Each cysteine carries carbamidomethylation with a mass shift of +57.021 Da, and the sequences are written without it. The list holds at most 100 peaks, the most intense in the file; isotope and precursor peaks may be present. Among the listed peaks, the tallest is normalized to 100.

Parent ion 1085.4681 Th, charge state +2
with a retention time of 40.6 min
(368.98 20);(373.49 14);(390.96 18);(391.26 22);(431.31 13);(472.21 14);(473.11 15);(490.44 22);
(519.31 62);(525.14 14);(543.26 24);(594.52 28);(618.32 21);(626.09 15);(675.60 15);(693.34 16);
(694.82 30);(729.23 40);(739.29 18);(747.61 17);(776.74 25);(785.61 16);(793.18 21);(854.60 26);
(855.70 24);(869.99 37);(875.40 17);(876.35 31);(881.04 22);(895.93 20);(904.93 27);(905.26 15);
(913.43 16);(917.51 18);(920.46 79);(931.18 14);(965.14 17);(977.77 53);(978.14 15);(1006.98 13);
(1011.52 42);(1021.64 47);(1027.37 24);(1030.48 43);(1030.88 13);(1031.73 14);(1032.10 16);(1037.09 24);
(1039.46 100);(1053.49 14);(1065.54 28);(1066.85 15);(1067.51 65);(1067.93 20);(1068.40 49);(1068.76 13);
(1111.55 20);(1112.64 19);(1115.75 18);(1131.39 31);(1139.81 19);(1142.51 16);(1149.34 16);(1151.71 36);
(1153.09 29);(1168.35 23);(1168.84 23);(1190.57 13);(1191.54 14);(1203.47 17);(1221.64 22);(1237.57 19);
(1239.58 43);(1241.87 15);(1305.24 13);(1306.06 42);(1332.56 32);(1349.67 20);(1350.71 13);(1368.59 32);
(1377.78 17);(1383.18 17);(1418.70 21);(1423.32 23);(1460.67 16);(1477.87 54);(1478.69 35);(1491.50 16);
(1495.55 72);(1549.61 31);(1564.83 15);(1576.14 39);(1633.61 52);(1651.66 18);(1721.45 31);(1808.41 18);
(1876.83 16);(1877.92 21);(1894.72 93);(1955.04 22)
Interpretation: NTDTGGEQQAEYEEVKDEK 0.99
Elemental formula: C88H136N24O40; Error: -6.0 ppm; Explained intensity: 29%; Bonds covered: 12 of 18; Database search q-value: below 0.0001; Protein match: Uncharacterized protein (AB1Y20_008912, A0AB34K312); Measured neutral mass: 2168.922 Da
Peak annotations: 1039.46: y8 | 1894.72: b17 | 920.46: y16^2 | 1495.55: y12 | 519.31: y4 | 977.77: y17^2 | 1633.61: b15-H2O | 1239.58: y10 | 869.99: y15^2 | 876.35: y7 | 1131.39: b11 | 1168.35: y9 | 391.26: y3 | 618.32: y5 | 1651.66: b15 | 1876.83: b17-H2O | 472.21: b5-NH3

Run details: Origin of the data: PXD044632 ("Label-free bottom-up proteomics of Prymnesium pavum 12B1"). Source organism: Prymnesium parvum. Sample conditions: strain: 12B1; material: lyophilized cell pellet; extract: tryptic peptides (urea/SDS lysate). Proteolysis: trypsin. Recorded with CID fragmentation (instrument: Orbitrap Fusion). The fragment scans are low resolution (about ±0.5 m/z).